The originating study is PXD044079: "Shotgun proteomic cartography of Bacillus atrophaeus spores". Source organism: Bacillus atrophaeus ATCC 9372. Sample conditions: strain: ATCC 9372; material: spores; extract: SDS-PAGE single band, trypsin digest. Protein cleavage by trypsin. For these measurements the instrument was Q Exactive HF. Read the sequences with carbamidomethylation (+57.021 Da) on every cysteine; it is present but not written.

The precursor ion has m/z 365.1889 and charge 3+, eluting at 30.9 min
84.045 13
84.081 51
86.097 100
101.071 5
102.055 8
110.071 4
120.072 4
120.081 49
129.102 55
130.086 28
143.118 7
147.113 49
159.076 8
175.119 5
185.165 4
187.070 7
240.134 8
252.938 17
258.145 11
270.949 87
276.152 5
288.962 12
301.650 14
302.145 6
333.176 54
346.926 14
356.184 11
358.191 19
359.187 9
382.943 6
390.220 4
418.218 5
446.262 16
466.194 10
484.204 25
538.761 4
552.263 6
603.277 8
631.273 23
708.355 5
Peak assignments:
- 147.113: y1 +K
- 276.152: y2 +E
- 333.176: y3 +G
- 446.262: y4 +L
- 708.355: y6 +DF
- 129.102: y1-H2O
- 130.086: y1-NH3
- 258.145: y2-H2O
- 484.204: b4-NH3
- 631.273: b5-NH3
- 101.071: a1
- 359.187: parent-H2O(3+)
- 159.076: GE-CO internal
- 187.070: GE internal
- 84.045: imm(E-H2O)
- 84.081: imm(K-NH3)
- 86.097: imm(L/I)
- 102.055: imm(E)
- 120.081: imm(F)
First choice: QEKDFLGEK
How sure: 99%
Mods: none
Chemical formula: C48H76N12O17
Theoretical neutral mass: 1092.5451 Da
Precursor mass error: -0.2 ppm
Share of listed intensity explained: 67%
Bonds covered: 5 of 8
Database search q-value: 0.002
From protein: Aspartate ammonia-lyase (BATR1942_10070, A0ABM5LYH3)
Residues: 10-18
Taxon: Bacillus atrophaeus
Residues whose order the peaks leave open: Q1-K3, D4-F5